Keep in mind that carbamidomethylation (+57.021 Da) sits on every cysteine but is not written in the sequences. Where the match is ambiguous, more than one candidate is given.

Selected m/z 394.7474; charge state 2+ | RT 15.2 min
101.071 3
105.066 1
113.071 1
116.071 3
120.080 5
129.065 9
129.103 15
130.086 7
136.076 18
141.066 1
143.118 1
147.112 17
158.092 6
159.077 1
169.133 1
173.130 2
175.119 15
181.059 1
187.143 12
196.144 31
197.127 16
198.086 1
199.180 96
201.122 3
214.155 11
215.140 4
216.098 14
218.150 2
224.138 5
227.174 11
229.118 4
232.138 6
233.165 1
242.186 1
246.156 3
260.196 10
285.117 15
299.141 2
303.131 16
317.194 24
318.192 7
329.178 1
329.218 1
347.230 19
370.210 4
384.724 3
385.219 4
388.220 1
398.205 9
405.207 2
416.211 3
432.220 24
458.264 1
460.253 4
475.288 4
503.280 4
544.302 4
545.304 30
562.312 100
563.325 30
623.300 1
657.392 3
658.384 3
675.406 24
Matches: {"LLSQSLK": "70%", "LISQSLK": "25%"}
Mass alone cannot separate the I and L versions.
Fragment matches, assuming the first:
  101.071 immonium Q
  129.103 y1-H2O
  130.086 y1-NH3
  147.112 y1
  173.130 internal LS-CO
  198.086 internal SQ-H2O
  199.180 a2
  201.122 internal LS
  216.098 internal SQ
  227.174 b2
  242.186 y2-H2O
  260.196 y2
  285.117 internal SQS-H2O
  303.131 internal SQS
  329.178 internal LSQ
  329.218 y3-H2O
  347.230 y3
  416.211 internal LSQS
  458.264 y4-NH3
  475.288 y4
  544.302 y5-H2O
  562.312 y5
  657.392 y6-H2O
  658.384 y6-NH3
  675.406 y6

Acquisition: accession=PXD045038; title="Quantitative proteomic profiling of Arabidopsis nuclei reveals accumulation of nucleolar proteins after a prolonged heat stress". The specimen is from Arabidopsis thaliana. Sample details: strain: Col-0; material: seedling nuclei; time: 15-day-old seedlings; medium: MS medium with 1% sucrose; extract: nuclear protein extract. Digestion was done with trypsin. MS/MS acquired on Q Exactive Plus.